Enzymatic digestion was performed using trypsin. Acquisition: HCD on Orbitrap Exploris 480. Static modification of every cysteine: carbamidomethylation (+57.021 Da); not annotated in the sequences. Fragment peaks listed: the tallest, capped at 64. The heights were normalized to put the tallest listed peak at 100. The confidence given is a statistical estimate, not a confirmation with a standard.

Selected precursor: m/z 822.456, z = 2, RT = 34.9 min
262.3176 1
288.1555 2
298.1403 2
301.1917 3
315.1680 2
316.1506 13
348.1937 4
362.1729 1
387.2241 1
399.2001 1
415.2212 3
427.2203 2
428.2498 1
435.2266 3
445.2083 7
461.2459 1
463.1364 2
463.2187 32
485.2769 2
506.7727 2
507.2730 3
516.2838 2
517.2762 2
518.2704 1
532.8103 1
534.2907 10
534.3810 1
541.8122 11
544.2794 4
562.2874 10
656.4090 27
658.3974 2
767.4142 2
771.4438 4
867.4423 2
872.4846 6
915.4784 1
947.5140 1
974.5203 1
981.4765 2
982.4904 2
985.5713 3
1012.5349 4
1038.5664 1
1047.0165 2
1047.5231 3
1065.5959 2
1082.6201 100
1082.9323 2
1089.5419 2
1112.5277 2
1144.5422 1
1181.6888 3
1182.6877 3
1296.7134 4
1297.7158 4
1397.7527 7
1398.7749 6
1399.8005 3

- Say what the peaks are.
  y6 = 656.41, y7 = 771.44, y8 = 872.48, y9 = 985.57, y10 = 1082.62, y10^2+ = 541.81, y11 = 1181.69, y12 = 1296.71, y13 = 1397.75, b3 = 348.19, b4 = 463.22, b5 = 562.29, y10-NH3 = 1065.60, y10-H2O^2+ = 532.81, b4-H2O = 445.21, b5-H2O = 544.28, a4 = 435.23, a5 = 534.29, internal-VTD-H2O = 298.14, internal-VTD = 316.15, internal-VTDV = 415.22, internal-PLTD = 427.22, y11 M+1 = 1182.69, y12 M+1 = 1297.72

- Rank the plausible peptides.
  FVTDVPLTDPLTGLR (confidence 99%)

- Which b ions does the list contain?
  b3, b4 and b5.

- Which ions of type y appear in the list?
  y6, y7, y8, y9, y10, y11, y12 and y13.

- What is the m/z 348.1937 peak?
  m/z 348.1937 represents b3, namely the first 3 residues (FVT), charge 1+.